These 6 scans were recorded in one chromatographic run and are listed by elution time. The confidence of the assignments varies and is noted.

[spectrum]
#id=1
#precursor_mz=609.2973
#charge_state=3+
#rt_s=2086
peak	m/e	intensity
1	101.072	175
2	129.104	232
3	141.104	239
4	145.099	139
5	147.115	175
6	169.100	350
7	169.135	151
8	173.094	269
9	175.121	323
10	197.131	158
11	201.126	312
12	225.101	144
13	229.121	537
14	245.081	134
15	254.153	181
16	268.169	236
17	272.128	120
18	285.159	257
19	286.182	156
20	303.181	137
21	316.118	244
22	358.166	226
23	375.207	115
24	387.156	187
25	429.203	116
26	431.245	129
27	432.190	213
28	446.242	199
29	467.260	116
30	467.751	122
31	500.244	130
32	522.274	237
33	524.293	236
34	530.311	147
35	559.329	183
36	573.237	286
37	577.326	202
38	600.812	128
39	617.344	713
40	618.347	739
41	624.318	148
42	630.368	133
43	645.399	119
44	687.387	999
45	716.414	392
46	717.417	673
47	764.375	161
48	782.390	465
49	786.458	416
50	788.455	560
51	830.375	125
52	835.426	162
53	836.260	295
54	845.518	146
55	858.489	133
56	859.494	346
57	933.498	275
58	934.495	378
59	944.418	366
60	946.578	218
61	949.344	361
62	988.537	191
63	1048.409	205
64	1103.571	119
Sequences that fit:
1. DIRDEGSGNVGTTNSFR as its M+1 isotope, probability 90%
Monoisotopic mass: 1823.8398 Da | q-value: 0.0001
Peak identities:
229.121 b2
782.390 y7
944.418 b9
175.121 y1
201.126 a2
764.375 y7-18
624.318 y5
830.375 b8

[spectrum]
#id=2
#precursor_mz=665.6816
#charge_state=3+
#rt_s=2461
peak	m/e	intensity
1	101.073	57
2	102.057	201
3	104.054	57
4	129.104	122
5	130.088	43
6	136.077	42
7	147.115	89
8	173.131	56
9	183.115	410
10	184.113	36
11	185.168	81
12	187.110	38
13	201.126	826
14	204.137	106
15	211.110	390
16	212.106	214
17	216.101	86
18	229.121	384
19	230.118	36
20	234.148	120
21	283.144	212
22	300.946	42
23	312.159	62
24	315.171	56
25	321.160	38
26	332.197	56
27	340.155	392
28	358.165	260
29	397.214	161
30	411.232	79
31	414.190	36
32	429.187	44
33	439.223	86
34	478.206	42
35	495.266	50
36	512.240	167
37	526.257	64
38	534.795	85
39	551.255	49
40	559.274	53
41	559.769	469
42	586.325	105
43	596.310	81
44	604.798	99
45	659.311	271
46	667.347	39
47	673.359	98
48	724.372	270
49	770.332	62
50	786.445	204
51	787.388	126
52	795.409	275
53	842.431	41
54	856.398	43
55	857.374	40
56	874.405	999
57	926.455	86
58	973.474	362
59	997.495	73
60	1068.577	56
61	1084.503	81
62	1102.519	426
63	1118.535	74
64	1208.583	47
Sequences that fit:
1. SLKDTQIPNAMAGATYQGK as its M+1 isotope, probability 99%
Monoisotopic mass: 1992.9939 Da | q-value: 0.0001
Peak identities:
201.126 b2
183.115 b2-18
795.409 y8
724.372 y7
212.106 internal-GAT-18
283.144 internal-PNA
786.445 b7
129.104 y1-18
204.137 y2
604.798 y12^2
673.359 b6
147.115 y1
926.455 y9
534.795 b10^2
596.310 y5
997.495 y10
101.073 Imm-Q
104.054 Imm-M
315.171 y3-17
173.131 a2
332.197 y3
1068.577 b10
495.266 y4
1208.583 y12
130.088 y1-17
136.077 Imm-Y
667.347 y6
187.110 y2-17
230.118 internal-GAT

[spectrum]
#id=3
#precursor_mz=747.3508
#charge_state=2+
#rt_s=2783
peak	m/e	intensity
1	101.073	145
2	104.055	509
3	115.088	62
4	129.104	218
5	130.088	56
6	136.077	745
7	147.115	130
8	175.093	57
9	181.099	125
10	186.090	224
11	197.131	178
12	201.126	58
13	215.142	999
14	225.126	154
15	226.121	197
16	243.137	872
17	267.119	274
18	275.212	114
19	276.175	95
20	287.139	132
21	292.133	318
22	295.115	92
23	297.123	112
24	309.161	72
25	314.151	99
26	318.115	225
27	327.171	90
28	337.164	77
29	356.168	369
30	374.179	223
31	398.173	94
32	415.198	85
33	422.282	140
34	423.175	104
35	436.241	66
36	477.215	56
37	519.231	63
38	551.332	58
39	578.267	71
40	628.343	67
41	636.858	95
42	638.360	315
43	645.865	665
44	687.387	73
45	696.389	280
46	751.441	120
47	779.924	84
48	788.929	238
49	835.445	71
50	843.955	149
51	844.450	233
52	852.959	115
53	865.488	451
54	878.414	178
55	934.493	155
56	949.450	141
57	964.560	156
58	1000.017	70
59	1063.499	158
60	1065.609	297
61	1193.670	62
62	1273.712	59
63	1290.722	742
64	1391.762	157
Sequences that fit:
1. MADLNAN[Deamidated]DVTAAMR, probability 45%
Peak identities:
104.055 Imm-M
318.115 b3
878.414 y8
1063.499 y10
949.450 y9
175.093 a2

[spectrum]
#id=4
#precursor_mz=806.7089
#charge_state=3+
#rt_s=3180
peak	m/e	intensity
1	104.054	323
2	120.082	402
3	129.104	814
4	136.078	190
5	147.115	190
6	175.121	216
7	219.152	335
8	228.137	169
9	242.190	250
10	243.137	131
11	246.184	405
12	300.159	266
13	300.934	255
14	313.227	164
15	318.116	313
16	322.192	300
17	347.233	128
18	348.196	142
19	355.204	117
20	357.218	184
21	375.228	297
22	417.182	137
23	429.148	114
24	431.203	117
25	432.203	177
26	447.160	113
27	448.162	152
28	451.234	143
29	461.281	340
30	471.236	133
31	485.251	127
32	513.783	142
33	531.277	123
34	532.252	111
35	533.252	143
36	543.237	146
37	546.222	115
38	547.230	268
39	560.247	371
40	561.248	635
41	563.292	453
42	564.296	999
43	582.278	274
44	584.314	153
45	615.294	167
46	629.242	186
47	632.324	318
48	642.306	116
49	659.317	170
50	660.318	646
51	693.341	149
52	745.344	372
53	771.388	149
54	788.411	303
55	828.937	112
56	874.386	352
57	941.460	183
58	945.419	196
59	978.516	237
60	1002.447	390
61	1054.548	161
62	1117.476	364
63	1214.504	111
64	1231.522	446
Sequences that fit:
1. LKAPGNMNDLMNN[Deamidated]GAEYMEFR as its M+2 isotope, probability 90%
Monoisotopic mass: 2415.0657 Da
Peak identities:
1231.522 y10
120.082 Imm-F
1002.447 y8
745.344 y5
1117.476 y9
874.386 y6
104.054 Imm-M
322.192 y2
582.278 y4
242.190 b2
175.121 y1
945.419 y7
136.078 Imm-Y
629.242 internal-PGNMND
941.460 b9
313.227 b3
1054.548 b10
451.234 y3
471.236 b9^2
1214.504 y10-17

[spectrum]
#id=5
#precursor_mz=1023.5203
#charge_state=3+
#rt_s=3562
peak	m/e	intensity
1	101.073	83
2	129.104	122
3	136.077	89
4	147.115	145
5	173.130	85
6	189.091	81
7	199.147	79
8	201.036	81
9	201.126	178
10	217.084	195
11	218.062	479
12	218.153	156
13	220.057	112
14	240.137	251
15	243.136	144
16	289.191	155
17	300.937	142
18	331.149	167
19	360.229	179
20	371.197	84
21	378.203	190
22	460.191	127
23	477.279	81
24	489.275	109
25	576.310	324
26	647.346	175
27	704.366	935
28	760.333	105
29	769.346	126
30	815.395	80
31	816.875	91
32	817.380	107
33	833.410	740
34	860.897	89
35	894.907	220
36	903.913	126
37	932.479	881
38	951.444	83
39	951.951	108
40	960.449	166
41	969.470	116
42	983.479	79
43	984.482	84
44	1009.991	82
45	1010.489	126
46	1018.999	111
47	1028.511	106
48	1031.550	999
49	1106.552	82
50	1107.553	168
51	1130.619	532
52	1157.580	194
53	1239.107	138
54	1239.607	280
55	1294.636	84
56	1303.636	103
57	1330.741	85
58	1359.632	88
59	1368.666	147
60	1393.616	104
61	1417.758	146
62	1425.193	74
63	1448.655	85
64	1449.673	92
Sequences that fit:
1. SESENFGAYSHLAGSISSLVVVEGASEAAAK as its M+1 isotope, probability 99%
Monoisotopic mass: 3066.4782 Da | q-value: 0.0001
Peak identities:
1031.550 y11
704.366 y8
932.479 y10
833.410 y9
1130.619 y12
576.310 y6
217.084 b2
360.229 y4
201.126 y2-17
647.346 y7
960.449 b19-18^2
218.153 y2
289.191 y3
1417.758 y15
147.115 y1
903.913 b18-18^2
1010.489 b20-17^2
769.346 b15^2
129.104 y1-18
969.470 b19^2
1018.999 b20^2
489.275 y5
817.380 b16-17^2
760.333 b15-18^2
1393.616 b13
816.875 b16-18^2
136.077 Imm-Y
860.897 b17-17^2
1330.741 y14
1009.991 b20-18^2
189.091 a2
815.395 y9-18
199.147 internal-VV

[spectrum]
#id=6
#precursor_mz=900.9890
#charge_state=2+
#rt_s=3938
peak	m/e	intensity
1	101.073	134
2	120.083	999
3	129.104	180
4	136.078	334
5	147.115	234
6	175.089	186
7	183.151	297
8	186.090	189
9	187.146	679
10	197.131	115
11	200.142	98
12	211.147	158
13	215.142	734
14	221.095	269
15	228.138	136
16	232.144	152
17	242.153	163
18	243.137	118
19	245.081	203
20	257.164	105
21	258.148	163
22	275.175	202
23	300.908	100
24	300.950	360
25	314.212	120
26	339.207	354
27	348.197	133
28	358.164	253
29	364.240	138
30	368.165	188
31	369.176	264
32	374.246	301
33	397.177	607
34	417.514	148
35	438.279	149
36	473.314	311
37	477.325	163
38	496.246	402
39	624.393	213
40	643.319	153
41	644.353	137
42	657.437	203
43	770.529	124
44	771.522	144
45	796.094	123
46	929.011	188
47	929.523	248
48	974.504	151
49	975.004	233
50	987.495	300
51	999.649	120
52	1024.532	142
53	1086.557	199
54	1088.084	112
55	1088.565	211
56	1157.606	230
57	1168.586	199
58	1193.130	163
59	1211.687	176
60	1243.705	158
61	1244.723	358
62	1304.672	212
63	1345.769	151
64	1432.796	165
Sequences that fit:
1. YGFSTGGMDIIALVVQK as its M+2 isotope, probability 99%
Monoisotopic mass: 1797.9335 Da | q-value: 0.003
Peak identities:
120.083 Imm-F
136.078 Imm-Y
473.314 y4
374.246 y3
221.095 b2
147.115 y1
657.437 y6
275.175 y2
368.165 b3
129.104 y1-18
258.148 y2-17
101.073 Imm-Q
770.529 y7
257.164 y2-18

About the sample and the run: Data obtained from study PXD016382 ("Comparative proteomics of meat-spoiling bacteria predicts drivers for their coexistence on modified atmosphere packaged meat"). Experimental condition: material: bacterial cells; medium: meat simulation medium; time: exponential growth phase. Proteins were cut into peptides with trypsin. Note that the data were acquired on Q Exactive HF-X with HCD fragmentation.